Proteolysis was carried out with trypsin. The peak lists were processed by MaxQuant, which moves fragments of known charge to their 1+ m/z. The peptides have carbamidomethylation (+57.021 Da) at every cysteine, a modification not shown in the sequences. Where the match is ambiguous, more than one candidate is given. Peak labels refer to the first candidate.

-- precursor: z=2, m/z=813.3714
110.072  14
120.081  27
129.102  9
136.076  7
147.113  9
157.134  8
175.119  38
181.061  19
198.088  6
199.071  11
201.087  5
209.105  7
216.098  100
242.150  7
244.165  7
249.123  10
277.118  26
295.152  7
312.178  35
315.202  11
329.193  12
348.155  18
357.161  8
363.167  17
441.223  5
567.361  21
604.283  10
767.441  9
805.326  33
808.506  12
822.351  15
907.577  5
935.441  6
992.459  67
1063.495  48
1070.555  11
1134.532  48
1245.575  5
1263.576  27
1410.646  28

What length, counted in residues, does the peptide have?
13 residues.

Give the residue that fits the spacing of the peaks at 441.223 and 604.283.
They sit 163.060 apart, and that matches tyrosine (Y) (residue mass 163.063).

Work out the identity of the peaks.
175.119 = y1 +R, 312.178 = y2 +H, 441.223 = y3 +E, 604.283 = y4 +Y, 822.351 = y5 +W(+31.99), 935.441 = y6 +I, 992.459 = y7 +G, 1063.495 = y8 +A, 1134.532 = y9 +A, 1263.576 = y10 +E, 1410.646 = y11 +F, 216.098 = b2 +SQ, 363.167 = b3 +F, 295.152 = y2-NH3, 805.326 = y5-NH3, 1245.575 = y10-H2O, 198.088 = b2-H2O, 199.071 = b2-NH3, 201.087 = int(EA), 242.150 = int(AGI), 249.123 = int(FE-CO), 277.118 = int(FE), 348.155 = int(FEA), 110.072 = imm(H), 120.081 = imm(F), 136.076 = imm(Y)

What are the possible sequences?
SQFEAAGIW(+31.99)YEHR
Probability correct: 90%

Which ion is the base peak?
The ion observed at m/z 216.098 is b2. It represents the first 2 residues (SQ), charge 1+.

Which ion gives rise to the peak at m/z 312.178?
m/z 312.178 = y2; the last 2 residues (HR), charge 1+.

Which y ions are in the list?
y1, y2, y3, y4, y5, y6, y7, y8, y9, y10 and y11.